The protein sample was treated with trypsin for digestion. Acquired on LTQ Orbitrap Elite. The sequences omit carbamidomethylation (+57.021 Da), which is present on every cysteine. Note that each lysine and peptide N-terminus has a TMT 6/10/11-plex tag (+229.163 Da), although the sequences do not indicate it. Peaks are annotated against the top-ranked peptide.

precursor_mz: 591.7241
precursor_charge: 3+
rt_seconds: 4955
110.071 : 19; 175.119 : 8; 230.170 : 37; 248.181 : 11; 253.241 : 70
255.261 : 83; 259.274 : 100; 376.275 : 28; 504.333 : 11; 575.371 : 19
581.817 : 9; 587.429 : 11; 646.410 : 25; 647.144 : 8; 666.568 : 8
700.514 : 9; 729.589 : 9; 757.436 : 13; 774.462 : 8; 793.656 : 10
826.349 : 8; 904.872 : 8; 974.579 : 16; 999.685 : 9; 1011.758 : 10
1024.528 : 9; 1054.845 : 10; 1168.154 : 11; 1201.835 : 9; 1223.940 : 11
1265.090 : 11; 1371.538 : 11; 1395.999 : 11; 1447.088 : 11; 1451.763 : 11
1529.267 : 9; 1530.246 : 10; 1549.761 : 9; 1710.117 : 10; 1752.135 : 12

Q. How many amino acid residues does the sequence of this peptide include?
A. 10 amino acid residues.

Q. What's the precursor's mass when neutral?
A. Result 1772.150 Da; calc: (m/z − 1.00728) × 3.

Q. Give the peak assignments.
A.
y1+ +K 376.275
y2+ +Q 504.333
y3+ +A 575.371
y4+ +A 646.410
y5+ +Q 774.462
y7+ +TV 974.579
b1+ +K 587.429
b2+ +L 700.514
b5+ +VTV 999.685
y5-NH3+ 757.436
whole tag 230.170

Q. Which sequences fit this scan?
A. KLVTVQAAQK (confident)